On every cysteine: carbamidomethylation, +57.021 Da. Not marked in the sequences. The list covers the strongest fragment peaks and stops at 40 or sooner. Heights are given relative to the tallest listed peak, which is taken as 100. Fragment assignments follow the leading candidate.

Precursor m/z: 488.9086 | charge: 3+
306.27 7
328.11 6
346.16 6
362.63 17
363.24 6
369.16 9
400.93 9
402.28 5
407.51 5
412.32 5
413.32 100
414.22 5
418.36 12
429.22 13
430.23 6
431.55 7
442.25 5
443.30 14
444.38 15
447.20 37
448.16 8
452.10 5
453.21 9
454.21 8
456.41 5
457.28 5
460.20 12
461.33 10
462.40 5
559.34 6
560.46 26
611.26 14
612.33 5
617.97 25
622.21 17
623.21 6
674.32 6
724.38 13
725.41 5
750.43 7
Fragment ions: y3 +HGR 369.16 | y5 +EL 611.26 | y6 +L 724.38 | y7²⁺ +T 413.32 | y9²⁺ +FF 560.46 | y10²⁺ +D 617.97 | b3 +ETD 346.16 | b3-H2O 328.11 | b5-H2O 622.21 | y5 13C 612.33 | b5-H2O 13C 623.21 | y6 13C 725.41
Match: ETDFFTLELHGR, probability 0.99
Chemical formula: C66H97N17O21
Monoisotopic mass: 1463.7045 Da
Mass error: -0.4 ppm
Cleavages seen: 6 of 11
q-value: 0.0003
Protein: Uncharacterized protein (TCDM_10416, V5BC23)

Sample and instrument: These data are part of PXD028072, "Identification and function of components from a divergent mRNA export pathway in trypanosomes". Sampled organism(s): Trypanosoma cruzi Dm28c. Recorded for this sample: strain: Dm28c; genotype: wild type. The digest was prepared with trypsin. Source instrument: LTQ Orbitrap XL ETD. Fragment masses are of low resolution, good to about 0.5 m/z.